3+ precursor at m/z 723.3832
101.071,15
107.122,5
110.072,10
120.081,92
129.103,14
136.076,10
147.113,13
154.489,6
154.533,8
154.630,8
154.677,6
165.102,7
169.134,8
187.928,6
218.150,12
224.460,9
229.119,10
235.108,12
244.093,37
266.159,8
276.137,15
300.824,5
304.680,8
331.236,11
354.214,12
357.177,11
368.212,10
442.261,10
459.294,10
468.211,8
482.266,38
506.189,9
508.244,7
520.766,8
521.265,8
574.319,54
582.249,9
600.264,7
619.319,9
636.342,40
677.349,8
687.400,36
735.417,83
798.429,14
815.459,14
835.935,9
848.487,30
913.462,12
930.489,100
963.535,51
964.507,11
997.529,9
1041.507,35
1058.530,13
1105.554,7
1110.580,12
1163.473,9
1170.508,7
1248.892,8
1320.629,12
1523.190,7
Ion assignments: 101.071 imm Q; 110.072 imm H; 120.081 imm F; 129.103 y1-H2O; 147.113 y1; 218.150 y2; 229.119 int. ID; 244.093 int. QD; 266.159 b2; 276.137 int. FQ; 331.236 y3; 357.177 int. DQI; 368.212 b6++; 442.261 y4-NH3; 459.294 y4; 482.266 b8++; 506.189 int. DFQD; 520.766 y9-H2O++; 521.265 y9-NH3++; 574.319 y5; 619.319 b5-NH3; 636.342 b5; 677.349 b11++; 687.400 y6; 735.417 b6; 798.429 y7-NH3; 815.459 y7; 848.487 b7; 913.462 y8-NH3; 930.489 y8; 963.535 b8; 1041.507 y9-NH3; 1058.530 y9; 1110.580 b9; 1320.629 y11
Top candidate: KHQEIVIDFQDQIDQLAK, 0.99
Chemical formula: C96H154N26O31 | Precursor error: +0.2 ppm | Explained intensity: 81% | From protein: Paramyosin (A0A2P0XJ16) | Residues: 122-139 | Taxon: Periplaneta americana | Neutral mass: 2167.128 Da | Residues whose order the peaks leave open: K1-H2, Q3-I5

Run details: Organism(s): Periplaneta americana. Sample conditions: material: brain tissue; treatment: commercial pesticide (Laxman Rekha). The peptides come from proteins digested with trypsin. Acquisition: HCD on Q Exactive.